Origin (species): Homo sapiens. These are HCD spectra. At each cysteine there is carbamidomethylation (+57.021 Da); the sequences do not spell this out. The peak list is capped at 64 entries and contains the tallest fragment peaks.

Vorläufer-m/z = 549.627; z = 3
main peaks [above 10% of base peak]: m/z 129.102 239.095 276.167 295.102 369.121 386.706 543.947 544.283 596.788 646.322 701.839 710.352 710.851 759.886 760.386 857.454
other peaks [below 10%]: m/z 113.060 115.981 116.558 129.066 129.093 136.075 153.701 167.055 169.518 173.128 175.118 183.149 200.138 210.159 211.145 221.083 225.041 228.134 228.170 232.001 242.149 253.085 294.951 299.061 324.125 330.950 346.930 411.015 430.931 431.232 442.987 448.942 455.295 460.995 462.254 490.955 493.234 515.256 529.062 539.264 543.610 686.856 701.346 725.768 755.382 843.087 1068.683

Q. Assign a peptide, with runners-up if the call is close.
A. KVQVYQEPNRETR, 99%

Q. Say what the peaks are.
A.
* 136.08 = imm. Y
* 175.12 = y1+
* 200.14 = int VQ-CO
* 210.16 = b2-H2O+
* 211.15 = b2-NH3+
* 228.13 = int VQ
* 228.17 = b2+
* 276.17 = y2+
* 386.71 = y6++
* 455.30 = b4+
* 515.26 = y8++
* 543.95 = p-NH3+++
* 544.28 = y4-NH3+
* 596.79 = y9++
* 646.32 = y10++
* 701.35 = y11-H2O++
* 701.84 = y11-NH3++
* 710.35 = y11++
* 710.85 = y11++ M+1
* 755.38 = y6-NH3+
* 759.89 = y12++
* 760.39 = y12++ M+1
* 857.45 = b7-H2O+

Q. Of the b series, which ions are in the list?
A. b2 and b4.

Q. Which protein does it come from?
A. Phosphoribosyl pyrophosphate synthase-associated protein 2 (PRPSAP2, O60256), residues 48 to 60.